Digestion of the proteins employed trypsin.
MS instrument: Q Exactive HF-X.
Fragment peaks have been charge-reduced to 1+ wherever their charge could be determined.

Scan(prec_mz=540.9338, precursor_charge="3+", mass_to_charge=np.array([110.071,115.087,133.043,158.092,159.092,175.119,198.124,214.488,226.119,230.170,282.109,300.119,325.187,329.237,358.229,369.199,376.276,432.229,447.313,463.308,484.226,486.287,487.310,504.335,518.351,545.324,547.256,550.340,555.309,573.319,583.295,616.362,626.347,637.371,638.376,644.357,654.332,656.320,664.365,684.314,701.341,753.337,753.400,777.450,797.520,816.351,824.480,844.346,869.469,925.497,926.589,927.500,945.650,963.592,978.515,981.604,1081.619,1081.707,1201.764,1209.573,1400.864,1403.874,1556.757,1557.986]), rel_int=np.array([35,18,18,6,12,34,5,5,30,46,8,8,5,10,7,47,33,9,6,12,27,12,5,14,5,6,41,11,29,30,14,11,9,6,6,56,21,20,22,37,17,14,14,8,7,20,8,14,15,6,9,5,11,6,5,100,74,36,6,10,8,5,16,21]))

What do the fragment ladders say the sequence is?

The 3+ precursor ion, m/z 540.9338, has neutral mass 1619.780 Da.

y ladder, starting at 19.018 for water plus a proton, read from the C-terminus:
y1 376.276: +357.258 = K(+229.16)
y2 504.335: +128.059 = Q
y3 664.365: +160.030 = C(+57.02)
y4 777.450: +113.085 = L/I
From the final y ion to the whole peptide (MH+): 843.34 = a gap of unknown composition

Reading the b ions from the N-terminus, with a proton (1.007) as the start:
b2 432.229: +431.222 = tentatively A + M, or D + S, after taking off the terminal +229.16, order unknown
b3 547.256: +115.027 = D
b4 684.314: +137.058 = H
b5 844.346: +160.032 = C(+57.02)

Reading, N- to C-terminus: [431.222 Da]DHC(+57.02)LC(+57.02)QK(+229.16) (unresolved stretches are given as masses). L stands for leucine or isoleucine, which have the same mass.

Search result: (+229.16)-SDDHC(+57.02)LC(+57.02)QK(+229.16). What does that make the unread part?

431.222: (+229.16)-SD, 431.222 by calculation
Peptide mass: 1619.780 Da (calculated).

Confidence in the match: 99%
Ion assignments:
110.071,imm(H)
133.043,imm(C(cam))
230.170,cleaved tag
376.276,y1+
432.229,b2+
487.310,y2-NH3+
504.335,y2+
547.256,b3+
656.320,a4+
664.365,y3+
684.314,b4+
777.450,y4+
816.351,a5+
844.346,b5+